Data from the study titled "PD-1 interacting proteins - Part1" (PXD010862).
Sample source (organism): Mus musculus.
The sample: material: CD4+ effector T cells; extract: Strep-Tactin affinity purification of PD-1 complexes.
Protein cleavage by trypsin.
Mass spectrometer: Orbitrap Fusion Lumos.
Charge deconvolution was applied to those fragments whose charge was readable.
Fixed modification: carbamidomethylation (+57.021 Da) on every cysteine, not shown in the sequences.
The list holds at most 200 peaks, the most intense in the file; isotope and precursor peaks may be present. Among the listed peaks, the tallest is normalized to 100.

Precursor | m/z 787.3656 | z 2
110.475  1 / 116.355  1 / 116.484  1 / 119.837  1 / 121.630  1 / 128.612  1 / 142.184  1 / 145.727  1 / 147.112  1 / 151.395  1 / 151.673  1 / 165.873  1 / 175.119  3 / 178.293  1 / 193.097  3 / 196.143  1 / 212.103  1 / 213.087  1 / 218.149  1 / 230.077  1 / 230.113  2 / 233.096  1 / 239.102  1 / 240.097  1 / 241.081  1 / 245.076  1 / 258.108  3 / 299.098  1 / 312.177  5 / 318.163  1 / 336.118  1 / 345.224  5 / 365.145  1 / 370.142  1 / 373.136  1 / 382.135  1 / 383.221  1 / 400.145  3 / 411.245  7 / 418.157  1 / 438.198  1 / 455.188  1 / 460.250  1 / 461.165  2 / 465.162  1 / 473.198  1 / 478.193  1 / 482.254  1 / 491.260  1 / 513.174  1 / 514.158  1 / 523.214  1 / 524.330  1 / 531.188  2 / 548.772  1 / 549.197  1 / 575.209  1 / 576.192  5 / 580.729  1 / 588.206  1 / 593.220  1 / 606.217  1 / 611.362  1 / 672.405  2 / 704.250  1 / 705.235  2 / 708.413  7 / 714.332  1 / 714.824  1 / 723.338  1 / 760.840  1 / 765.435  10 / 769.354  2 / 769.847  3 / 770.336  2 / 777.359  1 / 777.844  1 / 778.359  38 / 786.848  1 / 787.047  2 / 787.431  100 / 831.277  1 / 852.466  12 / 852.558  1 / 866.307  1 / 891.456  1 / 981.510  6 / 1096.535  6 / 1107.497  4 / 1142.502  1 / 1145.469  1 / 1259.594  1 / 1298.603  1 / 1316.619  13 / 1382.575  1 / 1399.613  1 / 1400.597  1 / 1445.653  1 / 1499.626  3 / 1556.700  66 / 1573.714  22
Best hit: no peptide assigned
Precursor neutral mass: 1572.717 Da